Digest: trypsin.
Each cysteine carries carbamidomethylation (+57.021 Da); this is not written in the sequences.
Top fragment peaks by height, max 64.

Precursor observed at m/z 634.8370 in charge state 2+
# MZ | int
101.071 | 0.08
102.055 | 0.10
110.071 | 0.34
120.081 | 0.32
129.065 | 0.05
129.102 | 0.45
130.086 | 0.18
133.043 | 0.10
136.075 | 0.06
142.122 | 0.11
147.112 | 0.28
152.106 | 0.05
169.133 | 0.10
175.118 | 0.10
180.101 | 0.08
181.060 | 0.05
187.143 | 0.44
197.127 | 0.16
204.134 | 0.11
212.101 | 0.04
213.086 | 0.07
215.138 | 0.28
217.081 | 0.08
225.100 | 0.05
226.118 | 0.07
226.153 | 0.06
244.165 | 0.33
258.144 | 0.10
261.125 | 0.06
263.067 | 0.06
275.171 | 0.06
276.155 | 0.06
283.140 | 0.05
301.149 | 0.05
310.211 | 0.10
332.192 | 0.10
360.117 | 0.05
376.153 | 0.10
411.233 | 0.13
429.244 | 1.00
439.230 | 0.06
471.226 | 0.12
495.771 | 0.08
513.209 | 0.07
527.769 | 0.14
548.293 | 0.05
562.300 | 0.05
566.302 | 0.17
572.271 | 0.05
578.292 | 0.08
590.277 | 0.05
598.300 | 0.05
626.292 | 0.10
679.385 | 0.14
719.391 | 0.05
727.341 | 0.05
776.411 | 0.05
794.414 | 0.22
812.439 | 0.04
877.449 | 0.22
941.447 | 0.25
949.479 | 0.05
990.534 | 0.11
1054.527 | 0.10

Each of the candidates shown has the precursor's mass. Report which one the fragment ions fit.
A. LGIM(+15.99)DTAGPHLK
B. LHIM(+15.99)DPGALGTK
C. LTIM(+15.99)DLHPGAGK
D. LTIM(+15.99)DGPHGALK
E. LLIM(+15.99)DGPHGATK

Best fit: C

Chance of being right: 0.99
Fragment assignments: 101.071 is internal-GA-CO, 110.071 is H immonium, 129.065 is internal-GA, 129.102 is y1-H2O, 130.086 is y1-NH3, 147.112 is y1, 187.143 is a2, 197.127 is b2-H2O, 204.134 is y2, 215.138 is b2, 226.118 is internal-PGA, 258.144 is y3-NH3, 261.125 is internal-IM(+15.99), 263.067 is internal-M(+15.99)D, 275.171 is y3, 283.140 is internal-PGAG, 310.211 is b3-H2O, 332.192 is y4, 376.153 is internal-IM(+15.99)D, 429.244 is y5, 439.230 is y9-CH4SO 2+, 471.226 is y9 2+, 495.771 is y10-CH4SO 2+, 513.209 is internal-M(+15.99)DLH, 527.769 is y10 2+, 566.302 is y6, 572.271 is b5-H2O, 578.292 is y11 2+, 679.385 is y7, 794.414 is y8, 877.449 is y9-CH4SO, 941.447 is y9, 990.534 is y10-CH4SO, 1054.527 is y10